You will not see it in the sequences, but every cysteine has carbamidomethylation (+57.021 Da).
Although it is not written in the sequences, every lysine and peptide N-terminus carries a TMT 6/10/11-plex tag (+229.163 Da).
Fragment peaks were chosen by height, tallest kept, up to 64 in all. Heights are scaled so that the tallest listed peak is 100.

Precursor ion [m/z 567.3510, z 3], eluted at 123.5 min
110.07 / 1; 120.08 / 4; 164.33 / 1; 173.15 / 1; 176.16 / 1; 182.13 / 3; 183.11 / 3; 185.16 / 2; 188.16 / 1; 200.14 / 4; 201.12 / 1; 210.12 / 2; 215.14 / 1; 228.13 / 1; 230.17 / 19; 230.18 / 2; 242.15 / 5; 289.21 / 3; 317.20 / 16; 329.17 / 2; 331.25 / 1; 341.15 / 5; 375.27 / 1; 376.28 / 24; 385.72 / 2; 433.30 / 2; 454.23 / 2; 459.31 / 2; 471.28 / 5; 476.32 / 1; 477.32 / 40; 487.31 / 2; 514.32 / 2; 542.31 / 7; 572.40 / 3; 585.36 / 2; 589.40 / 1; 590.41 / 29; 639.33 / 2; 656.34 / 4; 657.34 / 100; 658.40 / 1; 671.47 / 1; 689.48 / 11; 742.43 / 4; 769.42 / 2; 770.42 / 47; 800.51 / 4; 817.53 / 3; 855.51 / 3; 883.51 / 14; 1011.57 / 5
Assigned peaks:
y1 +K 376.28
y2 +T 477.32
y3 +L 590.41
y4 +V 689.48
y5 +Q 817.53
b1 +S 317.20
b3 +PG 471.28
b4 +A 542.31
b5 +D 657.34
b6 +L 770.42
b7 +L 883.51
b8 +Q 1011.57
y2-18 459.31
y3-18 572.40
y4-18 671.47
y5-17 800.51
b5-18 639.33
a1 289.21
a4 514.32
a6 742.43
a7 855.51
internal-QV-28 200.14
internal-LT 215.14
internal-QV 228.13
internal-LQ 242.15
internal-PGAD 341.15
internal-PGADL 454.23
tag ion 230.17
Putative peptide: SPGADLLQVLTK
Posterior probability: 0.99
Mods: only the fixed ones; Chemical formula: C71[13C]8H136N16[15N]2O22; Mass error: +1.5 ppm; Explained intensity: 89%; Cleavages seen: 10 of 11; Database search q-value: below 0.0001; Source protein: Triokinase/FMN cyclase (TKFC, Q3LXA3); Protein's organism: Homo sapiens; Precursor neutral mass: 1699.031 Da; Order taken from the database: P2-G3

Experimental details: organism=Homo sapiens. Conditions of this sample: run type: fraction series; material: cells; fraction: 7. The protein sample was treated with trypsin for digestion. Instrument: Q Exactive HF; fragmentation: HCD.